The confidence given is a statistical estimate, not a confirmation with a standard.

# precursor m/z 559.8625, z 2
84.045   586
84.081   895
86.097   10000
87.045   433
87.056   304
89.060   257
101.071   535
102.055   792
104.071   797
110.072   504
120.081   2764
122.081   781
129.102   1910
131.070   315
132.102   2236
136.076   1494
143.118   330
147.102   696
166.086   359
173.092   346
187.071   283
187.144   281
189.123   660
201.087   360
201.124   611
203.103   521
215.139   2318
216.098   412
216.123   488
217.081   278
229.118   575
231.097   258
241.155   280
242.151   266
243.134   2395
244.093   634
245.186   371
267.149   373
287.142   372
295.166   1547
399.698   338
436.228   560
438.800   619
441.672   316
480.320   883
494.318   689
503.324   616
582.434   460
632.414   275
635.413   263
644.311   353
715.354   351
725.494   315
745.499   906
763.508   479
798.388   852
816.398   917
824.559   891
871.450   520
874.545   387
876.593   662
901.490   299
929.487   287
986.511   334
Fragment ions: 132.102 = y1+ | 295.166 = y2+ | 635.413 = y5+ | 763.508 = y6+ | 876.593 = y7+ | 438.800 = y7++ | 503.324 = y8++ | 243.134 = b2+ | 725.494 = b6+ | 824.559 = b7+ | 494.318 = b8++ | 215.139 = a2+ | 84.045 = imm. E-H2O | 84.081 = imm. K-NH3 | 86.097 = imm. L/I | 102.055 = imm. E | 136.076 = imm. Y
Likeliest peptide: LELKKLVYL (almost certain, 99%)
PTMs: none; Molecular formula: C55H95N11O13; Calculated mass: 1117.7111 Da; Explained intensity: 51%; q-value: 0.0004

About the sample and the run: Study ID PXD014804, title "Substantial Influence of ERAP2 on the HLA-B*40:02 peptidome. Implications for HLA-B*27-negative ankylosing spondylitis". Source species: Homo sapiens. Experimental condition: strain: HMy2.C1R transfected with HLA-B*40:02; material: B lymphoblastoid cells; extract: HLA class I-bound peptides (W6/32 immunoaffinity, acid elution). No protease was added before measurement. Acquisition details: instrument Q Exactive, fragmentation HCD.